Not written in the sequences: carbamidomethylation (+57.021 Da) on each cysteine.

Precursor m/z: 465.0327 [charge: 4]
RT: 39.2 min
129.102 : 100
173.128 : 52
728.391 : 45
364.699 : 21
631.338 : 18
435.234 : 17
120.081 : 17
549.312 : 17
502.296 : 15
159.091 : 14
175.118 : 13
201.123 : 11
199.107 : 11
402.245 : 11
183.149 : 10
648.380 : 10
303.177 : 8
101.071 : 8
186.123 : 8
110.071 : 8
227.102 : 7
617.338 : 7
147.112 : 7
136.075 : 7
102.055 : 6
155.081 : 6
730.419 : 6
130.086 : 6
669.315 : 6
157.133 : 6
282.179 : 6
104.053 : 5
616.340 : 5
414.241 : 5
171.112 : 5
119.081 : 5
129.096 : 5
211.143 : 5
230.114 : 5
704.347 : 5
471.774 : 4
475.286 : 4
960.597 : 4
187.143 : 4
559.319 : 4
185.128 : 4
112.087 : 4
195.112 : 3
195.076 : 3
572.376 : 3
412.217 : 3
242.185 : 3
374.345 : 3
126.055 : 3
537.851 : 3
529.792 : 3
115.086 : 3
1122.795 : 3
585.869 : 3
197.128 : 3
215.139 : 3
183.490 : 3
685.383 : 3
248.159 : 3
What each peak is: [(175.12, "y1+"), (303.18, "y3+"), (402.25, "y4+"), (549.31, "y5+"), (648.38, "y6+"), (960.60, "y9+"), (585.87, "y11++"), (199.11, "b2-NH3+"), (101.07, "imm. Q"), (112.09, "imm. R-NH3"), (120.08, "imm. F")]
Interpretation: KSSAQGKPLALKVFVAGR
P(correct): 0.90
Modifications: none; Chemical formula: C84H145N25O22; Theoretical neutral mass: 1856.0996 Da; Matched intensity: 17%; Backbone bonds with an ion: 7 of 17; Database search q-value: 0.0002

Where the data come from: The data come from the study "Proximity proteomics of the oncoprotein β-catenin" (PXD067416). Taxonomy: Homo sapiens. Sample conditions: strain: HEK293T; material: cells, streptavidin pull-down of biotinylated proteins; treatment: biotin; dose: 500 µM biotin; time: 3 h biotin labelling; medium: DMEM with 10% fetal bovine serum. Enzymatic digestion was performed using trypsin. Which instrument and fragmentation? LTQ Orbitrap Velos and HCD.